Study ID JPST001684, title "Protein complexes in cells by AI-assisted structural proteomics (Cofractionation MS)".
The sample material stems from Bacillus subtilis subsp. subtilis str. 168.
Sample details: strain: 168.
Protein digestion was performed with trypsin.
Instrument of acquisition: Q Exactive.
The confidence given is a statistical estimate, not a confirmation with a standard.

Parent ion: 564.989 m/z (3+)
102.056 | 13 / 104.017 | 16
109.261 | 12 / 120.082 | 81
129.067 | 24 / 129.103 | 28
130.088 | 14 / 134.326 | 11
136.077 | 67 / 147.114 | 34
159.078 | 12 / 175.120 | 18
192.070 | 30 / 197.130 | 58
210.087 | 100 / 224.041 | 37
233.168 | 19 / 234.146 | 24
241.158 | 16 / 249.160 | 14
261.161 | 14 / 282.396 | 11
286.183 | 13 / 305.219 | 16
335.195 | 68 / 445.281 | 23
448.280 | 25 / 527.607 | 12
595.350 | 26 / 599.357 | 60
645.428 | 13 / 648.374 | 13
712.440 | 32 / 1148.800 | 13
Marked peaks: y1 = 147.114; y2 = 234.146; y3 = 335.195; y4 = 448.280; y5 = 595.350; b5 = 599.357; b6 = 712.440; y1-H2O = 129.103; y1-NH3 = 130.088; imm. F = 120.082
Peptide call: IDRTLLTGDLFITSK
How sure: high, 99%
Next best: none
Theoretical neutral mass: 1691.9458 Da | Explained intensity: 41% | Protein match: Probable metallo-hydrolase YybB (yybB, P37502) | Protein positions: 150-164 | Organism: Bacillus subtilis | Observed mass: 1691.945 Da | Stretches of unproven order: I1-L5, T7-L10